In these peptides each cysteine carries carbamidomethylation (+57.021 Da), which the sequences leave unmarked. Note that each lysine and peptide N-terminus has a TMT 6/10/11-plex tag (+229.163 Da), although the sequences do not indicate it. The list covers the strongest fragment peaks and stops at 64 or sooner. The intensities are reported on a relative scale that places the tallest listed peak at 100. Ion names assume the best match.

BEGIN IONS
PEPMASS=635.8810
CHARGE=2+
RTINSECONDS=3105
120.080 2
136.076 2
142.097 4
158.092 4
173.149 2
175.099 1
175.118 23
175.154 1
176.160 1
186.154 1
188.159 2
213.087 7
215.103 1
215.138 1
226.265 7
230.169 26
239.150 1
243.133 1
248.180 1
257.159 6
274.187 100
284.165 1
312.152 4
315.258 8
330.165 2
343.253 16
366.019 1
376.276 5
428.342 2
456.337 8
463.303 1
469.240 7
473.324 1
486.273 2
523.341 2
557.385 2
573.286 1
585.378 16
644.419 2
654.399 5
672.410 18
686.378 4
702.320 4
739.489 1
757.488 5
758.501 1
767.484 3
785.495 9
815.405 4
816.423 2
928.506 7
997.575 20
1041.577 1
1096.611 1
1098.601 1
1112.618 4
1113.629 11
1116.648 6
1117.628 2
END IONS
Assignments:
158.092,y1-NH3
175.118,y1
213.087,internal PD
215.103,internal DV
215.138,internal LE-CO
230.169,cleaved tag
243.133,internal LE
257.159,y2-NH3
274.187,y2
312.152,internal PDV
315.258,a1
330.165,internal LES
343.253,b1
428.342,a2
456.337,b2
469.240,y4-NH3
557.385,a3
585.378,b3
644.419,a4
654.399,b4-H2O
672.410,b4
686.378,y6
767.484,b5-H2O
785.495,b5
928.506,y8
997.575,b7
ID: LLESLPDVR
Match confidence: 99%
Mods: only the fixed ones
Chemical formula: C54[13C]4H100N13[15N]O17
Monoisotopic mass: 1269.7495 Da
Precursor mass error: -1.6 ppm
Explained intensity: 78%
Protein: Tyrosine-protein kinase Mer (MERTK, Q12866)
Order not shown by the fragments: P6-D7

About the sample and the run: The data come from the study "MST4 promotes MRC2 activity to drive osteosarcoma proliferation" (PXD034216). Taxon: Homo sapiens. The peptides come from proteins digested with trypsin. Setup: Orbitrap Fusion, HCD.